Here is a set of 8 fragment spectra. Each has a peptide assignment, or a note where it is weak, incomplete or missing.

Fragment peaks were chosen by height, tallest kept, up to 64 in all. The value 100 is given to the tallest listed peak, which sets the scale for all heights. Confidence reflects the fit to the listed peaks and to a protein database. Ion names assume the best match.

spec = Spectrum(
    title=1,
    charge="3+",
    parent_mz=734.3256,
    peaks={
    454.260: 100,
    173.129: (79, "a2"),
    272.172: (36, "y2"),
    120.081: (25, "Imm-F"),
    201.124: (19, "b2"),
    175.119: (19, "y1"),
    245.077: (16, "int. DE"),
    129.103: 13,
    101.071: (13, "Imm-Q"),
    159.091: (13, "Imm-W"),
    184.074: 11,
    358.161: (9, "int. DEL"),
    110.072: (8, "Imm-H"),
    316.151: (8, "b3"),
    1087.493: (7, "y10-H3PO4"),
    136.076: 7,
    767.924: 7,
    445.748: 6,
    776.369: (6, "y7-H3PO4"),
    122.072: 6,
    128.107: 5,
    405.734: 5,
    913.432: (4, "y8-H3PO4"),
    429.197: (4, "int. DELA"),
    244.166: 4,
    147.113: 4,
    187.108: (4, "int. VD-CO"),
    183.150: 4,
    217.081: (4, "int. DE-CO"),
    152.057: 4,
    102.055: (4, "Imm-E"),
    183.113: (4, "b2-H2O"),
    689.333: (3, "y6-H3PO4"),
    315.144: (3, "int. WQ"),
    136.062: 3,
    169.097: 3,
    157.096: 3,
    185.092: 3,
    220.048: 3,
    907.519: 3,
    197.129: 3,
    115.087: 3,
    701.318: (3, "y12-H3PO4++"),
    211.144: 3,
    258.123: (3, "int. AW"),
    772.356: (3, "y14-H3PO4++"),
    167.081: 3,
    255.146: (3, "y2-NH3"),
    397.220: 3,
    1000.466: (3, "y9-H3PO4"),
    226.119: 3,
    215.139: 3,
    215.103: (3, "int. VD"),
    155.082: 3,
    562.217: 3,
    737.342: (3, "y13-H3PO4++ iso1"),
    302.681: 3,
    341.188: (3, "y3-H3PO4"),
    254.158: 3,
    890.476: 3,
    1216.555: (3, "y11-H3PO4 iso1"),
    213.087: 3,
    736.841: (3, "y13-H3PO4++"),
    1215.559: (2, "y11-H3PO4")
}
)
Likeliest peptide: TVDELAAWQSSHSSFNS(ph)PR picked at isotope +2 (confidence 0.90); else TVDELAAWQSSHSS(ph)FNSPR picked at isotope +2 (confidence 0.05)
The doubt is over which residue is modified.
Calculated monoisotopic mass: 2197.9430 Da | Bond coverage: 4 of 18 | Protein: DUF1776-domain-containing protein (NCU08354, Q7SGR1)

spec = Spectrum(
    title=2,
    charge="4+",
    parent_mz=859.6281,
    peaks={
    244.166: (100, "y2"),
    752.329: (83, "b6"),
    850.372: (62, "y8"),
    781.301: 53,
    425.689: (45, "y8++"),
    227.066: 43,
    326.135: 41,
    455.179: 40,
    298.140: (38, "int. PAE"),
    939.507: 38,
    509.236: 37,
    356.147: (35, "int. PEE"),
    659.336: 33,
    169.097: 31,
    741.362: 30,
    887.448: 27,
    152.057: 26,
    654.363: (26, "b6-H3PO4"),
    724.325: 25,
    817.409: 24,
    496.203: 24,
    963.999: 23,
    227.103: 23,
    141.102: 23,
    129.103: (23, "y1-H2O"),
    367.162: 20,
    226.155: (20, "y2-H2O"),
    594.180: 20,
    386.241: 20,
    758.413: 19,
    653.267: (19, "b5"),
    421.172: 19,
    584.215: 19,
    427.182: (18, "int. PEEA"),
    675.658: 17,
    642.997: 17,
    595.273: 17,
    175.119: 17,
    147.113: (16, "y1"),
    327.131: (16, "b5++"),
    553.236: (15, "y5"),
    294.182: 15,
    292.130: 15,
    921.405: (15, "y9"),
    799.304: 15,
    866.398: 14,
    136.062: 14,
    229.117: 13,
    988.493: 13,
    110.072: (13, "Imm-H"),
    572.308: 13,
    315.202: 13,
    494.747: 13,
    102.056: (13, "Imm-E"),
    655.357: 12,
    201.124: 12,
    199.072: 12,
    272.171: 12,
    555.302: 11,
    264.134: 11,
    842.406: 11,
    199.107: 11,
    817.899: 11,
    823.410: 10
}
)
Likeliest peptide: RSS(ph)LEVPEEAGSAISHPADGNSNGAAPAEAGT(ph)PK picked at isotope +1 (confidence 0.30); else RS(ph)SLEVPEEAGSAISHPADGNSNGAAPAEAGT(ph)PK picked at isotope +1 (confidence 0.25); else RSS(ph)LEVPEEAGSAISHPADGNSN(deam)GAAPAEAGT(ph)PK (confidence 0.05)

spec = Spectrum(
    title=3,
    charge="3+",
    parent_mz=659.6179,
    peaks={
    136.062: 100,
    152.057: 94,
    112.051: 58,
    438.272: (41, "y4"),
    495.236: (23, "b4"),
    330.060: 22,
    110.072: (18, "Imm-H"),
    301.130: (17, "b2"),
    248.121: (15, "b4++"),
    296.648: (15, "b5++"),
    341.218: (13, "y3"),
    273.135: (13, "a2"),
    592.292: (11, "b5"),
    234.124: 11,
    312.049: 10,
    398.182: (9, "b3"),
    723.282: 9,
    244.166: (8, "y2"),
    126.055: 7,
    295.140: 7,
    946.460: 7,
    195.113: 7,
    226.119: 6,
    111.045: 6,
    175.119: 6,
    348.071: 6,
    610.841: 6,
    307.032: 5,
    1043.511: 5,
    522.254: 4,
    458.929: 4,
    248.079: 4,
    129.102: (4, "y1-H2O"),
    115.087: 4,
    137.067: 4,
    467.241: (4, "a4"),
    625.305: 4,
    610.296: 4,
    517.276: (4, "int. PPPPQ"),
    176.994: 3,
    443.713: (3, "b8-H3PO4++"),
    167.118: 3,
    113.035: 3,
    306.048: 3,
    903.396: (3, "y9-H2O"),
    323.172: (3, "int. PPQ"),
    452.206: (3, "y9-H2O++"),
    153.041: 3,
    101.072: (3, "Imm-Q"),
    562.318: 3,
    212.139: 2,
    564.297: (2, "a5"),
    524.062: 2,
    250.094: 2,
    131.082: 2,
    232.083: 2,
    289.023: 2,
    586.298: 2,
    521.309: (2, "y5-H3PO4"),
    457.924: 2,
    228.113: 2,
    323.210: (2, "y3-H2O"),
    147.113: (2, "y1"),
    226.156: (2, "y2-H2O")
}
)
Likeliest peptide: HYPPPPQS(ph)AGSSAT(ph)PPPK picked at isotope +1 (confidence 0.45); else HYPPPPQSAGS(ph)SAT(ph)PPPK picked at isotope +1 (confidence 0.20); else HYPPPPQS(ph)AGSS(ph)ATPPPK picked at isotope +1 (confidence 0.10); else HYPPPPQSAGSS(ph)AT(ph)PPPK picked at isotope +1 (confidence 0.10)
The doubt is over which residue is modified.
Protein: Altered inheritance of mitochondria protein 24, mitochondrial (NCU04645, Q1K6G9)

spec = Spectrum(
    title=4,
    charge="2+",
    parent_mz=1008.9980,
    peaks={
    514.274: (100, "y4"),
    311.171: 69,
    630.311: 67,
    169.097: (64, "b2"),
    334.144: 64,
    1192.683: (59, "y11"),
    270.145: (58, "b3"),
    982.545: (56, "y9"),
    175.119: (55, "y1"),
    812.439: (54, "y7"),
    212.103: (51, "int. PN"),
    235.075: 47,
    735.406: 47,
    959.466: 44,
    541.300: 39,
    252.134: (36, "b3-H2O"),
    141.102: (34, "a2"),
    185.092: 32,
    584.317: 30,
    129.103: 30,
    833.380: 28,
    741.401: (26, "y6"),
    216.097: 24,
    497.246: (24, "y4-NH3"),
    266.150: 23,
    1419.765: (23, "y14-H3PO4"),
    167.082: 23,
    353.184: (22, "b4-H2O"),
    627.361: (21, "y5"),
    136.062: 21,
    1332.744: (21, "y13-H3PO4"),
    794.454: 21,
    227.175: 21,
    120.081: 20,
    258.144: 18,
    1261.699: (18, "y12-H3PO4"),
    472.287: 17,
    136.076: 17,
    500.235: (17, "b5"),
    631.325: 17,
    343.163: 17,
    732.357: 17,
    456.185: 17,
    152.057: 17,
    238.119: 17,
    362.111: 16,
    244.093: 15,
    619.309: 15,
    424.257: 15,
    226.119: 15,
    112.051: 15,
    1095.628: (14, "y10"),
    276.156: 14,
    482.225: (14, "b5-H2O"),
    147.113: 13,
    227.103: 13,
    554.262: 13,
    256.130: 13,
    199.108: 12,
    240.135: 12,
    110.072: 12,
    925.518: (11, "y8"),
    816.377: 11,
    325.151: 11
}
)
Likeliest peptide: PATTESAS(ph)PIGIANLPNQR (confidence 0.85)
Calculated monoisotopic mass: 2015.9677 Da | Bond coverage: 12 of 18 | Protein: Cell division control protein 12 (NCU03795, Q1K7H5) | Termini: one end was not made by the enzyme

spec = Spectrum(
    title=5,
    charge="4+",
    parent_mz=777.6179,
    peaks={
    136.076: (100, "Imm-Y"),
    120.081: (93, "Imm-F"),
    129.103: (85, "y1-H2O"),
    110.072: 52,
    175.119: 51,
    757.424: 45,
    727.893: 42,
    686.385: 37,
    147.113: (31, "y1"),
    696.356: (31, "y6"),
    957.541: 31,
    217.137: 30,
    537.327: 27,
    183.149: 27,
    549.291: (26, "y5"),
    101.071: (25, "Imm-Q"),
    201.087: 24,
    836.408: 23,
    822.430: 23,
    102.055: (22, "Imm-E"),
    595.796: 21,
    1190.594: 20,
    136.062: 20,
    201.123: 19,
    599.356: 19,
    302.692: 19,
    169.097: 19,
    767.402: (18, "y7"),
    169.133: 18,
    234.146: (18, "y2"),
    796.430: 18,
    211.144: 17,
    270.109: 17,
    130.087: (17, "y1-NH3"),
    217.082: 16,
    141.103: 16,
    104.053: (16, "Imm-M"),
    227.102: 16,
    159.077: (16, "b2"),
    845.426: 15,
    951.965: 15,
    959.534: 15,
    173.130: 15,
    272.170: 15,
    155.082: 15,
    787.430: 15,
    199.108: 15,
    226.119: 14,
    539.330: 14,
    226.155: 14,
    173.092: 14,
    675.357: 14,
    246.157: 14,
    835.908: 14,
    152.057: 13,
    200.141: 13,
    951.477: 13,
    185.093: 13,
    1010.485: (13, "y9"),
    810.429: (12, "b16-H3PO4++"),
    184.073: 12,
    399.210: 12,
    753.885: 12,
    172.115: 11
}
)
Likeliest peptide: TGS(ph)GSDKPLPLRPMSLYSEDQAFSDLSK picked at isotope +1 (confidence 0.40); else TGSGS(ph)DKPLPLRPMSLYSEDQAFSDLSK picked at isotope +1 (confidence 0.30); else TGSGSDKPLPLRPMS(ph)LYSEDQAFSDLSK picked at isotope +1 (confidence 0.15)
The doubt is over which residue is modified.
Protein: C2 domain-containing protein (ham-10, Q7RUV0)

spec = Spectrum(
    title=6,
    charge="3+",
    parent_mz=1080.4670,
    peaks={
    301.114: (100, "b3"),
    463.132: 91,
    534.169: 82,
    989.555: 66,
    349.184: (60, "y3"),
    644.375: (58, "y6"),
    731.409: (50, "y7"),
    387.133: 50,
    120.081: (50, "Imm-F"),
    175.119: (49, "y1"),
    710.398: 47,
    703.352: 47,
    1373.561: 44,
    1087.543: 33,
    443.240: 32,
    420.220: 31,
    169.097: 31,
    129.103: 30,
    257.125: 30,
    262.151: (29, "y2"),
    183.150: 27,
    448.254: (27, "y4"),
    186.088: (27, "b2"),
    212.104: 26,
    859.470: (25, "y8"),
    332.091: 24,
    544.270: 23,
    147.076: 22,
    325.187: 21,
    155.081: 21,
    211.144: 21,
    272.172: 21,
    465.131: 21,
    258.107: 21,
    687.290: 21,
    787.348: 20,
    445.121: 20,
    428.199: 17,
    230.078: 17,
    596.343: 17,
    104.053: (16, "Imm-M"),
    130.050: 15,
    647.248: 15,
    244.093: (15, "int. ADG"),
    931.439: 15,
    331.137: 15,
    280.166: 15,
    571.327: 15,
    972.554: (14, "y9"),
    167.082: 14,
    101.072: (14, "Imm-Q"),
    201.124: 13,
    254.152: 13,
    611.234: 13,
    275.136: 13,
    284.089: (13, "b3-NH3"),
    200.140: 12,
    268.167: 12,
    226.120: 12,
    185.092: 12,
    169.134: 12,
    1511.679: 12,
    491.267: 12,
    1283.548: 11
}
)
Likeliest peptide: ANDLPAMQ(deam)FADGPPWS(ph)EDEDLQSPVVSSR (confidence 0.55); else ANDLPAMQFADGPPWS(ph)EDEDLQSPVVSSR picked at isotope +1 (confidence 0.35)
The 1 Da shift has two readings: isotope or deamidation.
Protein: SH3 domain-containing protein (NCU03113, Q7SFY1)

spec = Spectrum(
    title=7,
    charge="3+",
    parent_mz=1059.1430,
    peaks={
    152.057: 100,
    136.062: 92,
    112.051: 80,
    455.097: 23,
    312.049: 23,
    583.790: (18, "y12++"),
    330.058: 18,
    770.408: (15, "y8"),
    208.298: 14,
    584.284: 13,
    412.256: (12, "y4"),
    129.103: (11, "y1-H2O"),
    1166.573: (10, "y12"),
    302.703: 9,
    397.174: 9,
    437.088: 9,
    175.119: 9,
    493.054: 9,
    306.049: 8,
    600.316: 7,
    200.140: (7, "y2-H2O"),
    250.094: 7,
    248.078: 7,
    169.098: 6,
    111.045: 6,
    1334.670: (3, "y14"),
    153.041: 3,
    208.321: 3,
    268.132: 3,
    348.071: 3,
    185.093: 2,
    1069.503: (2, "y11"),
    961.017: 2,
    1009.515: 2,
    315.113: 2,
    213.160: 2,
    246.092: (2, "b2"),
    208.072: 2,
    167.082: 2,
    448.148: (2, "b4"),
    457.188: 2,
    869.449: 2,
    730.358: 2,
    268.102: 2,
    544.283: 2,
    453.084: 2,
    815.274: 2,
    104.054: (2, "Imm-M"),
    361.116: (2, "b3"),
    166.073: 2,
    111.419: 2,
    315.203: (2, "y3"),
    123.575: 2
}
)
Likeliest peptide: MNDSST(ph)PEPSKTQPSTAPAPPSDPSSSPPAK picked at isotope +2 (confidence 0.25); else MNDSSTPEPSKTQPST(ph)APAPPSDPSSSPPAK picked at isotope +2 (confidence 0.20); else MNDSSTPEPSKTQPS(ph)TAPAPPSDPSSSPPAK picked at isotope +2 (confidence 0.15); else MNDSSTPEPSKT(ph)QPSTAPAPPSDPSSSPPAK picked at isotope +2 (confidence 0.10)
The doubt is over which residue is modified.

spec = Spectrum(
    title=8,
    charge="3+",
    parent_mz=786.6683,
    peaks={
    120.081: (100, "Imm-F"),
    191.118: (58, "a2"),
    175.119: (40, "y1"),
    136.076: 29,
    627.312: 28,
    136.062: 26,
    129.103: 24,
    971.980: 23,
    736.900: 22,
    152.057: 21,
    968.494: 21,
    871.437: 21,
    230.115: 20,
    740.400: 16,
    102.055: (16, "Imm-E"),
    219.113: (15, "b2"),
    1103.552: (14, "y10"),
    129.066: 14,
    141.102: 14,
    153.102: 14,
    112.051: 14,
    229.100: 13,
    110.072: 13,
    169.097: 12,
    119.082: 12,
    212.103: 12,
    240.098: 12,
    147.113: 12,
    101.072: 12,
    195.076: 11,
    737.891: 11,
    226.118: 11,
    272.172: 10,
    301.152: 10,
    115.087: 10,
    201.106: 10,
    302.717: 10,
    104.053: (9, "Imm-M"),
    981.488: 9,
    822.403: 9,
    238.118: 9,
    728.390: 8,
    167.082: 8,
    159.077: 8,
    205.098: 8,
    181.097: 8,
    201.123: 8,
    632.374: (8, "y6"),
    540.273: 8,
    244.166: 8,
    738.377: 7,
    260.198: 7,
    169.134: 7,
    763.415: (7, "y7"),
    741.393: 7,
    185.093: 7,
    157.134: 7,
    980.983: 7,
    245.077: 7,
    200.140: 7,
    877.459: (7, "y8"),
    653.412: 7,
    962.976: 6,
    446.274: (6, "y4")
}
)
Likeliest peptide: AFGGS(ph)VS(ph)SGSRTPENMSVASLR picked at isotope +1 (confidence 0.15); else AFGGS(ph)VSSGSRT(ph)PENMSVASLR picked at isotope +1 (confidence 0.15); else AFGGSVS(ph)SGSRT(ph)PENMSVASLR picked at isotope +1 (confidence 0.10); else AFGGS(ph)VSS(ph)GSRTPENMSVASLR picked at isotope +1 (confidence 0.10)
The doubt is over which residue is modified.

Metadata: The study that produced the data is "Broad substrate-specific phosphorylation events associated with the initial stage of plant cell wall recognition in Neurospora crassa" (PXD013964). The sample is from Neurospora crassa. The study asks how Neurospora crassa changes protein phosphorylation in the first minutes after sensing plant cell wall-related sugars. Sucrose-grown wild-type mycelium was starved briefly, then shifted for 2 min to D-galacturonic acid plus L-rhamnose, D-glucose, D-xylose, cellobiose or glucomannodextrins, or kept for 1 h without carbon, with 4 biological replicates. Global proteome and IMAC-enriched phosphoproteome were measured label-free. The proteins underwent trypsin digestion. Mass spectrometer: Q Exactive.